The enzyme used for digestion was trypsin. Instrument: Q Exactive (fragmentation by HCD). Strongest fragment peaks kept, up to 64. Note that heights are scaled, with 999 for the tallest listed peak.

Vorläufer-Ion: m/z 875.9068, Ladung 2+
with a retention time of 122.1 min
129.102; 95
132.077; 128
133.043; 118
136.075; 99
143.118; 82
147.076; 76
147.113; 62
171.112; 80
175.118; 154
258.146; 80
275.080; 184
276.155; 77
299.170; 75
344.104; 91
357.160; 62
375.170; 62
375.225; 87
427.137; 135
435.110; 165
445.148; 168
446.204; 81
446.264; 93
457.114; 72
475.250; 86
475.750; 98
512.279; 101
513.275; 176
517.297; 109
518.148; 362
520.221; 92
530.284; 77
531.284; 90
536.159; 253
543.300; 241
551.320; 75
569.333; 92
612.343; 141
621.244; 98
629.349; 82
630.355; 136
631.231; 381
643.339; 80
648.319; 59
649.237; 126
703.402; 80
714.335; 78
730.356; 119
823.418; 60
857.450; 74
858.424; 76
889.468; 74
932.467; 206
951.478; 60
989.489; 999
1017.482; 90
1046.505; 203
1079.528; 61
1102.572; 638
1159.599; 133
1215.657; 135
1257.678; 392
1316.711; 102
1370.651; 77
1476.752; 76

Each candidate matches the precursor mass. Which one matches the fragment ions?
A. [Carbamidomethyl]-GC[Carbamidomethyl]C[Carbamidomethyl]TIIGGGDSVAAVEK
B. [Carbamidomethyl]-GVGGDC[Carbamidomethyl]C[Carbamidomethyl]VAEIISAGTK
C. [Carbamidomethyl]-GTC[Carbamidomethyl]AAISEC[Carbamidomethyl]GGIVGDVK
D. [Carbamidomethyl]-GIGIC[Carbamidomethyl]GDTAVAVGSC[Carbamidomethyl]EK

Answer: A

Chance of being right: 90%
Annotated peaks: {"147.113": "y1", "276.155": "y2", "375.225": "y3", "446.264": "y4", "517.297": "y5", "703.402": "y7", "932.467": "y10", "989.489": "y11", "1102.572": "y12", "1215.657": "y13", "1316.711": "y14", "1476.752": "y15", "275.080": "b2", "435.110": "b3", "536.159": "b4", "649.237": "b5", "129.102": "y1-18", "258.146": "y2-18", "858.424": "y9-17", "730.356": "y15-17^2+", "518.148": "b4-18", "631.231": "b5-18", "621.244": "a5", "143.118": "internal IG-28", "171.112": "internal IG", "357.160": "internal C[Carbamidomethyl]TI-18", "375.170": "internal C[Carbamidomethyl]TI", "133.043": "immonium C(cam)"}